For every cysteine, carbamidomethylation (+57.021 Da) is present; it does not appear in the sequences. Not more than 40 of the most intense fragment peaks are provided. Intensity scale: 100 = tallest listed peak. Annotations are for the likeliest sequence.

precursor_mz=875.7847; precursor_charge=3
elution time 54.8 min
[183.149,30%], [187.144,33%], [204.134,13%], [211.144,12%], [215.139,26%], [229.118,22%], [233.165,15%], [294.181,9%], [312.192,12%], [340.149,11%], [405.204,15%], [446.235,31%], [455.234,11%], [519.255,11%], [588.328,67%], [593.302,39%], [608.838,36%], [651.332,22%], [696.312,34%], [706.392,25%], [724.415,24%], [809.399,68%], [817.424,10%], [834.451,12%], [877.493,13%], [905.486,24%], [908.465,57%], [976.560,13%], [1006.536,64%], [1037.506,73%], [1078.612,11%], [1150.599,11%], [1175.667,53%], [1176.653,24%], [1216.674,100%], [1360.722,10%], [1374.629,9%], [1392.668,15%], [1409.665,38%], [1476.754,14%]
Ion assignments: y2 at 204.134; y5 at 446.235; y6 at 593.302; y7 at 706.392; y8 at 834.451; y9 at 905.486; y10 at 1006.536; y12 at 1216.674; y12++ at 608.838; y14 at 1360.722; b7 at 696.312; b8 at 809.399; b8++ at 405.204; b9 at 908.465; b10 at 1037.506; b10++ at 519.255; b11 at 1150.599; b14 at 1409.665; y8-NH3 at 817.424; int. PI-CO at 183.149; int. IT-CO at 187.144; int. PI at 211.144; int. IT at 215.139; int. VE at 229.118; int. PIT-H2O at 294.181; int. PIT at 312.192
Top candidate: HVGAMAELVEIDGSPITAQLFGNAGK
Probability: 99%
PTMs: none | Chemical formula: C115H185N31O37S | Precursor error: +2.1 ppm | Intensity explained: 73% | Backbone bonds with an ion: 14 of 25 | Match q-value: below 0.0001 | Protein match: Sterol carrier protein 2 (NEZAVI_LOCUS4438, A0A9P0H384) | Taxon: Nezara viridula | Precursor neutral mass: 2624.332 Da | Order taken from the database: H1-E7, G13-S14, P15-I16, G22-A24, G25-K26

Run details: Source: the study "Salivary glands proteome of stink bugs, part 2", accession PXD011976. Organism: Nezara viridula. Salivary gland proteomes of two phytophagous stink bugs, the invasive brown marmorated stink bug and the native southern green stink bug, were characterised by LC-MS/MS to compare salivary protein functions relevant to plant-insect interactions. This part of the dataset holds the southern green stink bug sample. Sample details: material: salivary glands; sex and stage: mature female; extract: soluble protein extract, trypsin digest. Protease used: trypsin. The instrument in this experiment was Q Exactive Plus.